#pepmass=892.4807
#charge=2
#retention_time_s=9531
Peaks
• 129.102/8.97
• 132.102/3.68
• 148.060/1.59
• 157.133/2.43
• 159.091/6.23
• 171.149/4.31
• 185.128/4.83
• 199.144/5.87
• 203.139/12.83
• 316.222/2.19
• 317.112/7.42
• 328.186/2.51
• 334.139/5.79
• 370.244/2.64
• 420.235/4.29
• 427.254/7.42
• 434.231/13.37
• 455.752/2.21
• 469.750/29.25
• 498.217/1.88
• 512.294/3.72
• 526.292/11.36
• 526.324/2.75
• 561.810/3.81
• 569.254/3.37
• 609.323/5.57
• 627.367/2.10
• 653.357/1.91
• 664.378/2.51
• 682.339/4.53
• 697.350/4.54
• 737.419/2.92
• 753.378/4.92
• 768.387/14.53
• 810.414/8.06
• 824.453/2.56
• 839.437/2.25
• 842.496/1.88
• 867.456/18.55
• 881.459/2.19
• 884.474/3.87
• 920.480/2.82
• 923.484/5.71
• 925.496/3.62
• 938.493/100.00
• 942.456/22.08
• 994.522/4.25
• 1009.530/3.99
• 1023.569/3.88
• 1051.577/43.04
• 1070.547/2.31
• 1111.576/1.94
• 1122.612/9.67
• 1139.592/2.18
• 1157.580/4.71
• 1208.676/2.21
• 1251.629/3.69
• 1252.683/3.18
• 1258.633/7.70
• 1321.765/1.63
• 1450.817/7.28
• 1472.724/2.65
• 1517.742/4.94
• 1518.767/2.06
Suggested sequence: VVLDVTSKPPATIEWE (secure, 99%)
Modified residues: none
Molecular formula: C82H130N18O26
Mass error: +3.6 ppm
Share of listed intensity explained: 18%
Bonds covered: 11 of 15
Neutral mass: 1782.947 Da
Peak identities: 148.060 is y1; 334.139 is y2; 942.456 is y8; 1070.547 is y9; 1157.580 is y10; 1258.633 is y11; 1472.724 is y13; 199.144 is b2; 427.254 is b4; 526.324 is b5; 627.367 is b6; 842.496 is b8; 1208.676 is b12; 1321.765 is b13; 1450.817 is b14; 171.149 is a2; 159.091 is W immonium

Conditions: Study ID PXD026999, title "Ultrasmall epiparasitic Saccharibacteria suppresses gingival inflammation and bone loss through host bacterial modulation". The biological source of the sample is Schaalia odontolytica. The study asks how association with the ultrasmall epibiont Saccharibacteria (TM7) changes its host bacterium Schaalia odontolytica XH001 and its ability to induce periodontal inflammation. Cell wall proteomes of XH001 cultures with and without the TM7 epibiont (5 biological replicates each) were compared by nanoLC-MS/MS. Experimental condition: material: cell wall; medium: brain heart infusion (BHI) broth; time: 24 h growth; extract: mutanolysin-released cell wall proteins. The proteins had been digested by trypsin. The mass spectrometer was Orbitrap Fusion.